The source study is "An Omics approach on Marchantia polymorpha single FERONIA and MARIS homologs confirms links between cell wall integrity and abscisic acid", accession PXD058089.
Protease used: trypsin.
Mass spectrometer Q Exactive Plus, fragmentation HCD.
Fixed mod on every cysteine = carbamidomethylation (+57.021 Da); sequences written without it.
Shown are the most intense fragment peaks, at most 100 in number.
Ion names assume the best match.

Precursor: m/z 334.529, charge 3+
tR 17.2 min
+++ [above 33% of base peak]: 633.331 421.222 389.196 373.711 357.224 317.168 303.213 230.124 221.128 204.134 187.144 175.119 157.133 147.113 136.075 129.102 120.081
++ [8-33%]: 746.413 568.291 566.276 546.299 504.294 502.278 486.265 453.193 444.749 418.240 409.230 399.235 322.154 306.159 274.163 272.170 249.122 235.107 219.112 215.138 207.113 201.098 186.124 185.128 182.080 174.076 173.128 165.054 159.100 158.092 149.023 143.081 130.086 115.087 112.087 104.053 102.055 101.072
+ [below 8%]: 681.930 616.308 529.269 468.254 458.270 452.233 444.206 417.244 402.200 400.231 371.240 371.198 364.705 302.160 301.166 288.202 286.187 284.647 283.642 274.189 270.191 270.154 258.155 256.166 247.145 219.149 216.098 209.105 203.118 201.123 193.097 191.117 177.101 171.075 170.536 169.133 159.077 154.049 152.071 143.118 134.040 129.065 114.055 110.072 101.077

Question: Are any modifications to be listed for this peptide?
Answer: None to report.

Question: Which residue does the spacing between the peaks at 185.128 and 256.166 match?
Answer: Here the gap is 71.038, a match for alanine (A) with its residue mass of 71.037.

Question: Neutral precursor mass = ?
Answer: The value is 1000.565 Da, the product of (m/z − 1.00728) and 3.

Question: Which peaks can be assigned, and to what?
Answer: y1 +R = 175.12 | y2 +K = 303.21 | y3 +D = 418.24 | y4 +Q = 546.30 | y5 +S = 633.33 | y5^2+ = 317.17 | y6 +L = 746.41 | y6^2+ = 373.71 | y7^2+ +A = 409.23 | y8^2+ +A = 444.75 | b2 +IA = 185.13 | b3 +A = 256.17 | y1-NH3 = 158.09 | y2-NH3 = 286.19 | y3-H2O = 400.23 | y4-NH3 = 529.27 | y5-NH3 = 616.31 | y6-H2O^2+ = 364.71 | a2 = 157.13 | int. LSQD = 444.21 | imm(Q) = 101.07 | imm(R-NH3) = 112.09

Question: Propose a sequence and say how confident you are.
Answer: IAALSQDKR
How sure: 99%